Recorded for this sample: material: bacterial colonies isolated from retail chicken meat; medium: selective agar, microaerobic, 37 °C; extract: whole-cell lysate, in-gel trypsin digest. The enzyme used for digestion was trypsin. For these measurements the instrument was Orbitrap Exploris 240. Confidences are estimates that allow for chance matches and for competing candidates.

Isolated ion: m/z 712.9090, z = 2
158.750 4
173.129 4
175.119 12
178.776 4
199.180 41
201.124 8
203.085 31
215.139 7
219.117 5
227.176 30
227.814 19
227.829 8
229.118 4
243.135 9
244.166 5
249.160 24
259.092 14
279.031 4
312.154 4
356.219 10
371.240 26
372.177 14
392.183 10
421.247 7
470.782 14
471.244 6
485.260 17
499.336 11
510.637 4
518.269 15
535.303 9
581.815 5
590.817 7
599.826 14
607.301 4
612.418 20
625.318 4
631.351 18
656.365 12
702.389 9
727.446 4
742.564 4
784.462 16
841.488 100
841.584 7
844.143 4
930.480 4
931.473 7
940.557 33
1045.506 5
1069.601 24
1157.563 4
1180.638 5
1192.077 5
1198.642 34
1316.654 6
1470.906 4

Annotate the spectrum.
ion	m/z
y1	175.119
y3	371.240
y4	499.336
y5	612.418
y6	727.446
y7	784.462
y8	841.488
y8++	421.247
y9	940.557
y9++	470.782
y10	1069.601
y10++	535.303
y11	1198.642
y11++	599.826
y12++	656.365
b2	227.176
b3	356.219
b4	485.260
y11-H2O	1180.638
y11-H2O++	590.817
a2	199.180
internal EV-CO	201.124
internal LE-CO	215.139
internal EV	229.118
internal LE	243.135
internal EE	259.092
internal LEE	372.177
internal LEEV	471.244

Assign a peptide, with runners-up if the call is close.
LLEEVGGDIKPVR
Estimated probability: 0.99